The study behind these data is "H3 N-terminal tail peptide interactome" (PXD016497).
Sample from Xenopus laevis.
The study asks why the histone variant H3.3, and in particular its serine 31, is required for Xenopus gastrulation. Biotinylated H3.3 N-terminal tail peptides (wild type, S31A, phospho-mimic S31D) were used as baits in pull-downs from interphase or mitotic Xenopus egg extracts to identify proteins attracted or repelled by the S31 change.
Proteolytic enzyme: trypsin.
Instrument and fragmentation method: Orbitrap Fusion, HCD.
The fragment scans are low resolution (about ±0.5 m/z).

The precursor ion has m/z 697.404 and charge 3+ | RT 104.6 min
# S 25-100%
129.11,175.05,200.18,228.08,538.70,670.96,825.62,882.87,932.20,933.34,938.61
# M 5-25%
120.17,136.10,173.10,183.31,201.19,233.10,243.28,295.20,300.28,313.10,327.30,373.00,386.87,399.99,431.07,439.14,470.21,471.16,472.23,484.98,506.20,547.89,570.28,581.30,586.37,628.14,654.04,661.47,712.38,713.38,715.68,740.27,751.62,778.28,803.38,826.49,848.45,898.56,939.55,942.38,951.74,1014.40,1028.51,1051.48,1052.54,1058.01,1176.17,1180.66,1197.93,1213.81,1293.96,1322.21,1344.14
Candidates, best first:
1) NLVNEEVLKLLIELAHSR [0.99]
Formula: C93H160N26O28; Calculated mass: 2089.1895 Da; Matched intensity: 34%; Bonds covered: 8 of 17; From protein: Glucose-6-phosphate isomerase (gpi.L, A0A1L8GL32); Taxon: Xenopus laevis; Stretches of unproven order: N1-L2, N4-E5, E6-K9, E13-L14, A15-S17
Peak labels: 175.05: y1; 470.21: y4; 712.38: y6; 938.61: y8; 1051.48: y9; 882.87: y15++; 932.20: y16++; 228.08: b2; 327.30: b3; 570.28: b5; 200.18: a2; 825.62: y14++ or y7